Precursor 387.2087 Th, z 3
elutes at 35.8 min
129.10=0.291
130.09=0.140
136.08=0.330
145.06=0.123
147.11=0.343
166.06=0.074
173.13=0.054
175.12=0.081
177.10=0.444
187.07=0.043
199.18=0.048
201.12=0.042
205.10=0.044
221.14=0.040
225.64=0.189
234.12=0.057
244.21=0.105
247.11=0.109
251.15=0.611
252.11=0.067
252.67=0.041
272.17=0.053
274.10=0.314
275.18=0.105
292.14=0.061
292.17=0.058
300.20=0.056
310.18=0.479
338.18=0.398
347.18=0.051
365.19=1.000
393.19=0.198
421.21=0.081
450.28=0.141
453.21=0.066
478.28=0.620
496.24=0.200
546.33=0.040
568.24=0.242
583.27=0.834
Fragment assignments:
y1: 147.11
y2: 310.18
y4: 496.24
y5: 583.27
y5 2+: 292.14
b2: 251.15
b3: 365.19
b4: 478.28
y1-H2O: 129.10
y1-NH3: 130.09
y2-H2O: 292.17
y3-H2O: 421.21
b3-H2O: 347.18
a4: 450.28
SG internal: 145.06
GE internal: 187.07
HN internal: 252.11
SGE internal: 274.10
Y immonium: 136.08
Candidate peptides:
* IHNLVSGEYK: very strong, 99%
PTMs: none; Chemical formula: C52H82N14O16; Theoretical neutral mass: 1158.6033 Da; Mass error: +0.8 ppm; Order not fixed by the main ion series: I1-H2, G7-E8

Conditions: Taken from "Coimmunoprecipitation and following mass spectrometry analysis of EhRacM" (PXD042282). The specimen is from Entamoeba histolytica HM-1:IMSS. Sample details: strain: HM-1:IMSS; material: trophozoites; genotype: HA-EhRacM overexpression; treatment: DSP crosslinking; medium: BIS medium; extract: anti-HA co-immunoprecipitation eluate. Digested with trypsin. The instrument was Orbitrap Fusion Lumos.